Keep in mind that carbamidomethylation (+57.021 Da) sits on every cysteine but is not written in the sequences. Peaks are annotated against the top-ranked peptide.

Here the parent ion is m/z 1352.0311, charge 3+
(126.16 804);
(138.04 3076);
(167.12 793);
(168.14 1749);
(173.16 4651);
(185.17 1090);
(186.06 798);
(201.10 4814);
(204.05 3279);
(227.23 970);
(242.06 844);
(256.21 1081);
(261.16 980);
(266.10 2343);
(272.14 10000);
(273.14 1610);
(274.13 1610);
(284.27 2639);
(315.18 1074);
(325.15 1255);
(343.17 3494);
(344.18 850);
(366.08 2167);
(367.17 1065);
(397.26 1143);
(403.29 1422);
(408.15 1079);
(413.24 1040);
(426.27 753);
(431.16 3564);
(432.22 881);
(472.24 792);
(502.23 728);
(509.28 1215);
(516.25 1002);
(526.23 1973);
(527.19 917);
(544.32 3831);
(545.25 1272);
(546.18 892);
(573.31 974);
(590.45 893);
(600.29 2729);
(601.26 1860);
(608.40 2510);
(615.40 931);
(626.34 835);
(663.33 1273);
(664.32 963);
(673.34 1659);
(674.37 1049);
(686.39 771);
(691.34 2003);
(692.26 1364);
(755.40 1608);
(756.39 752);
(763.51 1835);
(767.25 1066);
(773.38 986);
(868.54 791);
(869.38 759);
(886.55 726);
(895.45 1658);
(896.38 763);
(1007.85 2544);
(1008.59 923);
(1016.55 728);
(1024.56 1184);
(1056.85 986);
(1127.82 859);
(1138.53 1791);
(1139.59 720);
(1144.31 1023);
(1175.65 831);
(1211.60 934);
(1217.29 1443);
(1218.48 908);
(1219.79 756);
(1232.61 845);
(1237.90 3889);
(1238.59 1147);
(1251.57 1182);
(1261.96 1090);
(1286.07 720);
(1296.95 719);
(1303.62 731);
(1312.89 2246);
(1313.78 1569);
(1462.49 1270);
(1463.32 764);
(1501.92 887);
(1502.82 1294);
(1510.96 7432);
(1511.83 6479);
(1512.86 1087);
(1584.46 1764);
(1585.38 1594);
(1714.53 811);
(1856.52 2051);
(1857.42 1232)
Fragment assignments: {"600.29": "y5", "763.51": "y6", "1024.56": "y8", "1138.53": "y9", "1251.57": "y10", "1127.82": "y20++", "1312.89": "y23++", "1462.49": "y26++", "1510.96": "y27++", "1584.46": "y28++", "1056.85": "y28+++", "1714.53": "y30++", "1237.90": "y33+++", "201.10": "b2", "272.14": "b3", "343.17": "b4", "626.34": "b7", "773.38": "b8", "886.55": "b9", "1303.62": "y23-H2O++", "1501.92": "y27-H2O++", "325.15": "b4-H2O", "509.28": "b6-H2O", "608.40": "b7-H2O", "755.40": "b8-H2O", "868.54": "b9-H2O", "1016.55": "b10-NH3", "173.16": "a2", "315.18": "a4", "1007.85": "y27+++ or b19++", "756.39": "b8-H2O M+1", "1139.59": "y9 M+1"}
Best hit: TVAAPSVFIFPPSDEQLKSGTASVVCLLNNFYPREAK picked at isotope +1, highly likely, 85%; anything else, less likely, 15%
Bonds covered: 15 of 36
Observed mass: 4053.071 Da (M+1 peak)
Order taken from the database: T1-V2, P5-V7, P12-D14, E15-L17, K18-L27, N30-F31, P33-K37

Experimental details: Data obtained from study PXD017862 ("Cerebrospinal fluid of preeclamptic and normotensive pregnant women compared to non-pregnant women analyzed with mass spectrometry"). Sample organism: Homo sapiens. Protein cleavage by trypsin. Spectra from Orbitrap Fusion Lumos, fragmentation method HCD. MS2 resolution: low (0.5 m/z tolerance).